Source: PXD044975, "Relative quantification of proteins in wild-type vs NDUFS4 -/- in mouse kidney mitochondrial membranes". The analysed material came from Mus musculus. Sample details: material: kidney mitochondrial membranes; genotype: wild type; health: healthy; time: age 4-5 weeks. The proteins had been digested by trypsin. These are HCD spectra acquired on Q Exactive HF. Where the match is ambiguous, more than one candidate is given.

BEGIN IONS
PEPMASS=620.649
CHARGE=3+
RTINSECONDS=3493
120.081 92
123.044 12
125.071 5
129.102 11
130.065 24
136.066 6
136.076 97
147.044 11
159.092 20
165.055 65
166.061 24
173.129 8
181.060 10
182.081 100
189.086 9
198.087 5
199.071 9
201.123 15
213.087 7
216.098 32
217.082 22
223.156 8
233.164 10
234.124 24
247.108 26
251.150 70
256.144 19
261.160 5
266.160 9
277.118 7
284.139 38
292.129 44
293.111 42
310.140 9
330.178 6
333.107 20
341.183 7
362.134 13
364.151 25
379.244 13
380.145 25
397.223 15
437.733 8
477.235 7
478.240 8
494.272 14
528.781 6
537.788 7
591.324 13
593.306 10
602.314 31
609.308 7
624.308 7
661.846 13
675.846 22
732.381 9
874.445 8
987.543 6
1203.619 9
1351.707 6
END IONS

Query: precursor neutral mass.
1858.925 Da, where the mass equals 3 times (m/z − 1.00728).

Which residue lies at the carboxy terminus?
Y, that is, tyrosine.

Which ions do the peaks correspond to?
182.081 -> y1 +Y, 310.140 -> y2 +Q, 251.150 -> b2 +IH, 379.244 -> b3 +K, 591.324 -> b5 +PD, 874.445 -> b7 +PW, 437.733 -> b7^2+, 987.543 -> b8 +L, 494.272 -> b8^2+, 537.788 -> b9^2+ +S, 1203.619 -> b10 +E, 602.314 -> b10^2+, 675.846 -> b11^2+ +F, 732.381 -> b12^2+ +L, 292.129 -> y2-H2O, 293.111 -> y2-NH3, 380.145 -> y3-NH3, 528.781 -> b9-H2O^2+, 593.306 -> b10-H2O^2+, 223.156 -> a2, 173.129 -> internal-LS-CO, 189.086 -> internal-SE-CO, 198.087 -> internal-SQ-H2O, 199.071 -> internal-SE-H2O, 201.123 -> internal-LS, 213.087 -> internal-PD, 216.098 -> internal-SQ, 217.082 -> internal-SE, 233.164 -> internal-FL-CO, 256.144 -> internal-PW-CO, 261.160 -> internal-FL, 266.160 -> internal-HK, 277.118 -> internal-EF, 284.139 -> internal-PW, 341.183 -> internal-KPD, 364.151 -> internal-SEF, 397.223 -> internal-PWL, 477.235 -> internal-LSEF, 478.240 -> internal-HKPD, 120.081 -> immonium F, 136.076 -> immonium Y, 159.092 -> immonium W

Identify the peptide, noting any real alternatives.
IHKPDPWLSEFLSQY (prob. 99%)

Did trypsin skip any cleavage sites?
No missed cleavages.